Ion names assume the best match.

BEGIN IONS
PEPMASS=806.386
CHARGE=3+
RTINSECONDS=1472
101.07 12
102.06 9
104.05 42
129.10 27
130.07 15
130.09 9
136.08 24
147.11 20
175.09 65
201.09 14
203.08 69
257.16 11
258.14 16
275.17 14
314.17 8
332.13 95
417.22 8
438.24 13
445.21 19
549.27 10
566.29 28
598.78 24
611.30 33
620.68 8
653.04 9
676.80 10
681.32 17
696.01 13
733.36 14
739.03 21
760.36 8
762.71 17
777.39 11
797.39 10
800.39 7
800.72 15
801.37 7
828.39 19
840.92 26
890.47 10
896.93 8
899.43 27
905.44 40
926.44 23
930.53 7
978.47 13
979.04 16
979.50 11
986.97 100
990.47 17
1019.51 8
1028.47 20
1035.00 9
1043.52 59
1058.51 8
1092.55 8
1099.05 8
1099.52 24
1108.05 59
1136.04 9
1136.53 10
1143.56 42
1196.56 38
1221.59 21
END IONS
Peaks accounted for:
immonium Q 101.07
immonium E 102.06
immonium M 104.05
y1-H2O 129.10
y1-NH3 130.09
immonium Y 136.08
y1 147.11
a2 175.09
internal AE 201.09
b2 203.08
y2-H2O 257.16
y2-NH3 258.14
y2 275.17
internal AEL 314.17
b3 332.13
a4 417.22
y3 438.24
b4 445.21
y4-NH3 549.27
y4 566.29
y10++ 598.78
b10++ 611.30
y5 681.32
y17+++ 696.01
y18+++ 739.03
y19+++ 762.71
y6 828.39
y14++ 840.92
y15-NH3++ 896.93
y7 899.43
y15++ 905.44
b16++ 926.44
y16-NH3++ 978.47
y16++ 986.97
b17++ 990.47
y8 1028.47
y17-NH3++ 1035.00
y17++ 1043.52
b9 1092.55
y18++ 1108.05
y19++ 1143.56
y10 1196.56
b10 1221.59
Match: MAELYEARKEPAEAFDQYQK
P(correct): 99%
PTMs: none | Molecular formula: C107H161N27O35S | Calculated monoisotopic mass: 2416.1369 Da | Protein: Tetratricopeptide TPR_2 repeat protein (Amuc_0610, B2UPH0) | Protein positions: 83-102 | Order taken from the database: A7-K9, P11-A12

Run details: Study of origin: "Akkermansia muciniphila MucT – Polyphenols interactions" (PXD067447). Sample from Akkermansia muciniphila ATCC BAA-835. Recorded for this sample: strain: MucT (ATCC BAA-835); material: cells; medium: basal medium; treatment: vehicle control; time: 12 h. Proteolytic enzyme: trypsin. The instrument in this experiment was Orbitrap Exploris 480; ions were fragmented by HCD.